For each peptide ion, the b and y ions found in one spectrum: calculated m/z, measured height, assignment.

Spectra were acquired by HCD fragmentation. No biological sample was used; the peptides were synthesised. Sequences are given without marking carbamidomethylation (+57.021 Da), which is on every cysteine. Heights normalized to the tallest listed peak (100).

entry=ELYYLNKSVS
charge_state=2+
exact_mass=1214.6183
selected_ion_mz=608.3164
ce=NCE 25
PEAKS
106.050 (I=27) y1
205.118 (I=21) y2
243.134 (I=79) b2
292.150 (I=2) y3
405.721 (I=10) y7^2
406.197 (I=35) b3
420.245 (I=14) y4
462.745 (I=2) b7^2
487.253 (I=25) y8^2
506.261 (I=13) b8^2
534.288 (I=61) y5
543.795 (I=2) y9^2
555.795 (I=3) b9^2
569.261 (I=11) b4
647.372 (I=97) y6
682.345 (I=13) b5
796.388 (I=4) b6
810.436 (I=100) y7
924.483 (I=8) b7
973.499 (I=90) y8
1011.515 (I=46) b8
1110.583 (I=11) b9

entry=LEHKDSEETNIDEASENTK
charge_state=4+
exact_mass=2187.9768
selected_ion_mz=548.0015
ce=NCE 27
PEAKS
147.113 (I=3) y1
243.134 (I=4) b2
248.160 (I=5) y2
289.643 (I=8) y5^2
312.161 (I=2) b5^2
325.161 (I=5) y6^2
362.203 (I=11) y3
380.193 (I=3) b3
447.196 (I=1) y8^2
484.720 (I=5) b8^2
491.246 (I=14) y4
535.243 (I=14) b9^2
560.759 (I=3) y10^2
578.278 (I=89) y5
592.265 (I=100) b10^2
648.807 (I=27) b11^2
649.315 (I=74) y6
706.320 (I=47) b12^2
770.842 (I=18) b13^2
778.358 (I=32) y7
783.842 (I=1) y14^2
806.360 (I=2) b14^2
839.389 (I=3) b7
893.385 (I=21) y8
968.432 (I=5) b8
1069.480 (I=3) b9
1183.523 (I=4) b10

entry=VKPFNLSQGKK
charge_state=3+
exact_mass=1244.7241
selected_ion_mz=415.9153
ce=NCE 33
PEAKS
147.113 (I=56) y1
228.171 (I=16) b2
274.164 (I=3) y5^2
275.208 (I=22) y2
332.229 (I=35) y3
460.288 (I=26) y4
461.261 (I=8) y8^2
509.788 (I=68) y9^2
547.320 (I=92) y5
573.835 (I=12) y10^2
586.335 (I=11) b5
660.404 (I=40) y6
774.447 (I=100) y7
921.515 (I=77) y8
1018.568 (I=6) y9

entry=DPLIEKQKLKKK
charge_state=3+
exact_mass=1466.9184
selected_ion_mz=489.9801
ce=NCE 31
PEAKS
147.113 (I=13) y1
213.087 (I=28) b2
275.208 (I=9) y2
322.745 (I=2) y5^2
326.171 (I=30) b3
386.774 (I=4) y6^2
403.303 (I=6) y3
439.255 (I=6) b4
450.821 (I=21) y7^2
515.343 (I=42) y8^2
516.387 (I=6) y4
568.298 (I=4) b5
571.885 (I=100) y9^2
628.427 (I=96) y10^2
644.482 (I=6) y5
661.414 (I=8) b11^2
676.953 (I=9) y11^2
772.540 (I=6) y6
900.635 (I=4) y7
1029.678 (I=2) y8

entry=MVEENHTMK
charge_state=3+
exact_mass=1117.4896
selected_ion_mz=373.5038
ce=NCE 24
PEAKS
147.113 (I=35) y1
231.116 (I=21) b2
258.634 (I=3) y4^2
278.153 (I=14) y2
315.655 (I=8) y5^2
379.201 (I=24) y3
380.176 (I=11) y6^2
444.698 (I=63) y7^2
494.232 (I=100) y8^2
516.260 (I=13) y4
630.303 (I=22) y5
759.345 (I=44) y6
841.351 (I=3) b7
888.388 (I=33) y7

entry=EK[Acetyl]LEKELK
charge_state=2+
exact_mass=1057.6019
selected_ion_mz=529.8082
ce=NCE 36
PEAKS
147.113 (I=100) y1
260.197 (I=57) y2
300.155 (I=71) b2
389.239 (I=13) y3
413.239 (I=39) b3
542.282 (I=43) b4
670.377 (I=27) b5
799.420 (I=25) b6
912.504 (I=36) b7

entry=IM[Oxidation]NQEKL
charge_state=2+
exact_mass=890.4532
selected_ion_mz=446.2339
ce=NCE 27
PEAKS
132.102 (I=19) y1
260.197 (I=16) y2
261.127 (I=22) b2
375.170 (I=10) b3
389.239 (I=10) y3
389.692 (I=21) y6^2
503.228 (I=10) b4
517.298 (I=29) y4
631.341 (I=60) y5
760.366 (I=6) b6
778.376 (I=100) y6

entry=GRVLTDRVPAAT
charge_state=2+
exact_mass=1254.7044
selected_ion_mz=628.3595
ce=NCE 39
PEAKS
120.066 (I=18) y1
191.103 (I=14) y2
214.130 (I=41) b2
262.140 (I=2) y3
313.198 (I=8) b3
359.193 (I=36) y4
399.733 (I=100) b7^2
426.282 (I=15) b4
449.267 (I=10) b8^2
458.261 (I=5) y5
497.793 (I=4) b9^2
527.330 (I=11) b5
533.312 (I=17) b10^2
568.830 (I=18) b11^2
599.849 (I=3) y11^2
614.362 (I=40) y6
642.357 (I=63) b6
729.389 (I=12) y7
798.458 (I=2) b7
830.437 (I=26) y8
943.521 (I=26) y9
1042.589 (I=23) y10

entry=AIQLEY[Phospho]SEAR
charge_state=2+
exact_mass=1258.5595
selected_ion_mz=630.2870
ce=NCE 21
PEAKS
175.119 (I=4) y1
185.128 (I=18) b2
246.156 (I=6) y2
313.187 (I=53) b3
375.199 (I=2) y3
417.655 (I=6) y6^2
426.271 (I=15) b4
462.231 (I=8) y4
474.197 (I=2) y7^2
538.226 (I=100) y8^2
555.314 (I=11) b5
594.768 (I=5) y9^2
705.260 (I=28) y5
798.343 (I=4) b6
834.303 (I=39) y6
947.387 (I=60) y7
1014.418 (I=2) b8
1075.446 (I=8) y8
1085.455 (I=2) b9

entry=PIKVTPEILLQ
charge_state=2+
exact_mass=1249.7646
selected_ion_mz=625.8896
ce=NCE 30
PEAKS
147.076 (I=100) y1
211.144 (I=7) b2
260.160 (I=72) y2
339.239 (I=10) b3
373.245 (I=5) y3
383.229 (I=6) b7^2
438.307 (I=8) b4
439.771 (I=45) b8^2
486.329 (I=1) y4
496.313 (I=37) b9^2
539.355 (I=23) b5
552.855 (I=6) b10^2
712.424 (I=9) y6
765.451 (I=10) b7
878.535 (I=48) b8
991.619 (I=54) b9
1040.635 (I=5) y9
1104.703 (I=22) b10

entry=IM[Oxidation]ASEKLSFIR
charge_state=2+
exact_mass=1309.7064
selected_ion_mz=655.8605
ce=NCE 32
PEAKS
175.119 (I=26) y1
261.127 (I=35) b2
288.203 (I=4) y2
332.164 (I=15) b3
382.245 (I=3) y6^2
419.196 (I=4) b4
435.271 (I=7) y3
446.766 (I=1) y7^2
490.282 (I=13) y8^2
522.303 (I=33) y4
525.801 (I=36) y9^2
548.238 (I=3) b5
599.318 (I=66) y10^2
635.388 (I=42) y5
763.482 (I=34) y6
789.417 (I=2) b7
876.450 (I=3) b8
892.525 (I=23) y7
979.557 (I=47) y8
1023.518 (I=1) b9
1050.594 (I=100) y9
1136.602 (I=1) b10
1197.630 (I=3) y10

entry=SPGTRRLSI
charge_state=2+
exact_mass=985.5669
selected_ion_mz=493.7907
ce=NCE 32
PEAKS
132.102 (I=21) y1
185.092 (I=37) b2
219.134 (I=42) y2
242.114 (I=12) b3
328.185 (I=56) b6^2
343.161 (I=7) b4
384.727 (I=14) b7^2
401.748 (I=7) y7^2
428.243 (I=100) b8^2
450.275 (I=47) y8^2
488.319 (I=14) y4
499.262 (I=7) b5
655.363 (I=7) b6
768.448 (I=5) b7

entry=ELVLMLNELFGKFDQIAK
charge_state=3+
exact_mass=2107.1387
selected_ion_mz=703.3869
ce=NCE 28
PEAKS
147.113 (I=6) y1
218.150 (I=12) y2
243.134 (I=53) b2
331.234 (I=4) y3
342.202 (I=21) b3
425.245 (I=1) y7^2
453.756 (I=1) y8^2
455.286 (I=3) b4
459.293 (I=9) y4
527.290 (I=4) y9^2
574.320 (I=3) y5
583.832 (I=5) y10^2
586.327 (I=1) b5
648.353 (I=5) y11^2
705.375 (I=34) y12^2
721.388 (I=9) y6
761.917 (I=80) y13^2
827.437 (I=100) y14^2
849.483 (I=3) y7
883.979 (I=81) y15^2
906.504 (I=21) y8
933.513 (I=49) y16^2
990.055 (I=1) y17^2
1053.573 (I=20) y9
1055.581 (I=3) b9
1166.657 (I=8) y10
1295.699 (I=1) y11
1409.742 (I=3) y12